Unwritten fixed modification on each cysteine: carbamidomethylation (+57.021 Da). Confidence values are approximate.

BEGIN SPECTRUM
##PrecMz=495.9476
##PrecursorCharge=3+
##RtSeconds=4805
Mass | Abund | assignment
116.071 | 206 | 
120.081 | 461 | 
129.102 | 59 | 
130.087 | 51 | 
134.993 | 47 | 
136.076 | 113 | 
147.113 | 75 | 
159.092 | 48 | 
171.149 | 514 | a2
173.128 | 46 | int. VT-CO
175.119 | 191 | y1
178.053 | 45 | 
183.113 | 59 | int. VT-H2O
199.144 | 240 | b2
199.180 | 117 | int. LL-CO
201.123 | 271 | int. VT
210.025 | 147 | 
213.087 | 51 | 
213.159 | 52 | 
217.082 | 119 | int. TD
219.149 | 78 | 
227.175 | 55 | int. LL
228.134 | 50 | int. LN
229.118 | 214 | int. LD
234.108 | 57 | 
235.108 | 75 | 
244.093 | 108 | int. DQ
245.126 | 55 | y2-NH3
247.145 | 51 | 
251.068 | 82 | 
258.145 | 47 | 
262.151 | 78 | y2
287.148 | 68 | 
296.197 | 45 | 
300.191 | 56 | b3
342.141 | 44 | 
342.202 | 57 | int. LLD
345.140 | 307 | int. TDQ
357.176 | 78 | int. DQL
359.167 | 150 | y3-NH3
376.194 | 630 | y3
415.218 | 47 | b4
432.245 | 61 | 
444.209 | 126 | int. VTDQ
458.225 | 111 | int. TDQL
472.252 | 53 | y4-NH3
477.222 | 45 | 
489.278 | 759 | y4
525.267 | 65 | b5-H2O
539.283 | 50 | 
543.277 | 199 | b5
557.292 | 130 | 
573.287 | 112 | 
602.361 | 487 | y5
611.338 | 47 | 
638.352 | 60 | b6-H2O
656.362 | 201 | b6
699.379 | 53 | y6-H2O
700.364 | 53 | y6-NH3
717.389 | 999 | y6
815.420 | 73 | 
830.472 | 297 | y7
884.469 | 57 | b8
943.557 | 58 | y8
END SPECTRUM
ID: VVTDQLLDLLNSR - secure, 99%
Formula: C64H112N18O22
Calculated mass: 1484.8199 Da
Matched intensity: 74%
Bonds covered: 11 of 12
From protein: Amine oxidase domain-containing protein (PLOB_00037913, A0ABN8P9T5)
Species: Porites lobata
Precursor neutral mass: 1484.821 Da
Order not fixed by the main ion series: none

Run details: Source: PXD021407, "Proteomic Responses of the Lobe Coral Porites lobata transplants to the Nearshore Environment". The sample was sourced from Porites lobata. Recorded for this sample: material: coral fragment; extract: host S9 post-mitochondrial protein fraction, tryptic digest. The peptides come from proteins digested with trypsin. Tandem mass spectra were obtained on Q Exactive by means of HCD fragmentation.